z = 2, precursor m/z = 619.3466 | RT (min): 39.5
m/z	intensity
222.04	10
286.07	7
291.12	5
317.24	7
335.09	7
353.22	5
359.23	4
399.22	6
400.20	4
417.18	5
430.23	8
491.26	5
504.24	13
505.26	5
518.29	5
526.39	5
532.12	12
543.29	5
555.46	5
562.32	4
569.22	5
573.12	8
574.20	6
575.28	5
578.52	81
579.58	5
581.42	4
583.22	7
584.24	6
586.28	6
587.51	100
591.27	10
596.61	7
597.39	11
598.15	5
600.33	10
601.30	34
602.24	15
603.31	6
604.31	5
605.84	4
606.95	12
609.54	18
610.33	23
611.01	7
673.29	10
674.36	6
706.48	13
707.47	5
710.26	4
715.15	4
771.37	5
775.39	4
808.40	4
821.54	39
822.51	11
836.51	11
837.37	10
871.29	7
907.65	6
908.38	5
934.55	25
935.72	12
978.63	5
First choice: [Formyl]-M[Oxidation]KLDYILGLK (fairly high, 90%)
PTMs: formylation on the N-terminus and oxidation on M1; Monoisotopic mass: 1236.6788 Da; Mass error: -0.1 ppm; Explained intensity: 29%; Bonds covered: 7 of 9; Taxon: Homo sapiens; Neutral mass: 1236.679 Da; Residues the ladder does not order: M1-K2, L9-K10
Annotation:
222.04	10	?
286.07	7	b(2)-H2O
291.12	5	?
317.24	7	y(3)
335.09	7	?
353.22	5	?
359.23	4	?
399.22	6	b(3)-H2O
400.20	4	?
417.18	5	b(3)
430.23	8	y(4)
491.26	5	?
504.24	13	a(4)
505.26	5	?
518.29	5	?
526.39	5	y(5)-NH3
532.12	12	b(4) or y(9)^2+
543.29	5	y(5)
555.46	5	?
562.32	4	?
569.22	5	?
573.12	8	?
574.20	6	?
575.28	5	?
578.52	81	?
579.58	5	?
581.42	4	?
583.22	7	?
584.24	6	?
586.28	6	?
587.51	100	?
591.27	10	?
596.61	7	?
597.39	11	?
598.15	5	?
600.33	10	?
601.30	34	?
602.24	15	?
603.31	6	?
604.31	5	?
605.84	4	?
606.95	12	?
609.54	18	?
610.33	23	parent-H2O^2+
611.01	7	?
673.29	10	?
674.36	6	?
706.48	13	y(6)
707.47	5	y(6) isotope
710.26	4	?
715.15	4	?
771.37	5	?
775.39	4	?
808.40	4	b(6)
821.54	39	y(7)
822.51	11	y(7) isotope
836.51	11	?
837.37	10	?
871.29	7	?
907.65	6	?
908.38	5	?
934.55	25	y(8)
935.72	12	y(8) isotope
978.63	5	b(8)

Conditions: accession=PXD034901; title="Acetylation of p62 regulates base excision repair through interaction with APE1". Sample source (organism): Homo sapiens. Sample details: material: cells; genotype: Flag-p62 K264Q (acetylation-mimic) expression; treatment: pull-down bait Flag-p62-K264Q; extract: Flag-M2 affinity purification. Digestion of the proteins employed trypsin. Instrument: LTQ Orbitrap Elite, CID. Expect fragment mass errors of up to 0.5 m/z.